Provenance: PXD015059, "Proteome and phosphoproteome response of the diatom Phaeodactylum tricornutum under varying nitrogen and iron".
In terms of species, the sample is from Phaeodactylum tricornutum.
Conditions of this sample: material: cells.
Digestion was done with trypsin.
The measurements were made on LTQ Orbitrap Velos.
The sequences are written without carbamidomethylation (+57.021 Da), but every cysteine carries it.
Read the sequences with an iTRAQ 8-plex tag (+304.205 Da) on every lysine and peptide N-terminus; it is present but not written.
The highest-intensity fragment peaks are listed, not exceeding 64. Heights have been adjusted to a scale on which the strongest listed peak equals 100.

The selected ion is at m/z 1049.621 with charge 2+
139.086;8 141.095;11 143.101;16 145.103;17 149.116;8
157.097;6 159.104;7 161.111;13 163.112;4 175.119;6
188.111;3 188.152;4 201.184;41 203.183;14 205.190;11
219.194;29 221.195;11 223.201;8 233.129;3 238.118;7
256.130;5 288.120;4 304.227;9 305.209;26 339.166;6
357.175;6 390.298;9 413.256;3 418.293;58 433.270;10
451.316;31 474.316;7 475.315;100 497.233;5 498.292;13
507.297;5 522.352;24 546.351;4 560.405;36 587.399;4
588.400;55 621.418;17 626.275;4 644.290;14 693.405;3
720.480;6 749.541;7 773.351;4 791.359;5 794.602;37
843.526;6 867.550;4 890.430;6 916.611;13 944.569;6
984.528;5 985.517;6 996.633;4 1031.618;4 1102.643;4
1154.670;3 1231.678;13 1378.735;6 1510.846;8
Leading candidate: LGLPSATSAEFVVAK (confidence 0.99)
PTMs: only the fixed ones
Elemental formula: C82[13C]14H160N22[15N]2O27
Matched intensity: 53%
Bonds covered: 12 of 14
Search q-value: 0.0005
Species: Phaeodactylum tricornutum
Precursor neutral mass: 2097.227 Da
Residues whose order the peaks leave open: P4-A6
Assigned peaks:
238.12  int PSA-H2O
256.13  int PSA
288.12  int SAE
305.21  cleaved tag
357.18  int PSAT
390.30  a1
418.29  b1
451.32  y1
475.32  b2
522.35  y2
560.41  a3
588.40  b3
621.42  y3
720.48  y4
843.53  b6
867.55  y5
944.57  b7
1031.62  b8
1102.64  b9
1154.67  y8
1231.68  b10
1378.74  b11
1510.85  y12